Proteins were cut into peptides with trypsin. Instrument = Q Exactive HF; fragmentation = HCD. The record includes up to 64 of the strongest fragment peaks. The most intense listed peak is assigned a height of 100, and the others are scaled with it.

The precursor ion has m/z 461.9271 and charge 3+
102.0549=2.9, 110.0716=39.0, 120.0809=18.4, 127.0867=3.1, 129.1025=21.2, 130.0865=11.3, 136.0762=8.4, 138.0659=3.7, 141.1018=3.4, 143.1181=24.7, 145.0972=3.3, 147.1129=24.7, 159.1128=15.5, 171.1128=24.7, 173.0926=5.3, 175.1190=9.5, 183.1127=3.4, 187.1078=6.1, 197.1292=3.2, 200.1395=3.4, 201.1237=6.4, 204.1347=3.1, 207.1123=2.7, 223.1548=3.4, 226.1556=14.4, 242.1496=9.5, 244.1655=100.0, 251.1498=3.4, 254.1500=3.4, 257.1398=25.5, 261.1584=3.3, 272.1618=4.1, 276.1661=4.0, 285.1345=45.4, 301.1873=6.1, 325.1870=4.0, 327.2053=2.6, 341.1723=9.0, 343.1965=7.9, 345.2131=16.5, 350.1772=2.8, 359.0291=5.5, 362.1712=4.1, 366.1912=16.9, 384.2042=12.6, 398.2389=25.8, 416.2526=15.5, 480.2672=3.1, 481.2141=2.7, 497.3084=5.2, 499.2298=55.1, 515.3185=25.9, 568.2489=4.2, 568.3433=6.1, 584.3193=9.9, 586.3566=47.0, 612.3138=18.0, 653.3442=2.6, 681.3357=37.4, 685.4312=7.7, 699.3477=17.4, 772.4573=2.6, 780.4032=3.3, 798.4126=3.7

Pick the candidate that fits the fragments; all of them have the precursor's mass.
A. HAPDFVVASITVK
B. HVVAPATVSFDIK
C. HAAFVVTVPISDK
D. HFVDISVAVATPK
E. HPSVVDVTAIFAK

D, peptide HFVDISVAVATPK. Count the b and y ions that match: 2 for A, 1 for B, 1 for C, 15 for D and 2 for E.

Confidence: 99%
Ion assignments: 110.07 Imm-H; 120.08 Imm-F; 129.10 y1-H2O; 130.09 y1-NH3; 143.12 int VA-CO; 145.10 int AT-CO; 147.11 y1; 159.11 int SV-CO; 171.11 int VA; 173.09 int AT; 183.11 int IS-H2O; 187.11 int SV; 201.12 int IS; 226.16 y2-H2O; 242.15 int AVA; 244.17 y2; 254.15 int VAT-H2O; 257.14 a2; 272.16 int VAT; 285.13 b2; 327.21 y3-H2O; 341.17 b6-H2O 2+; 343.20 int AVAT; 345.21 y3; 350.18 b6 2+; 362.17 int FVD; 366.19 b3-H2O; 384.20 b3; 398.24 y4-H2O; 416.25 y4; 497.31 y5-H2O; 499.23 b4; 515.32 y5; 568.34 y6-H2O; 584.32 a5; 586.36 y6; 612.31 b5; 681.34 b6-H2O; 685.43 y7; 699.35 b6; 772.46 y8; 780.40 b7-H2O; 798.41 b7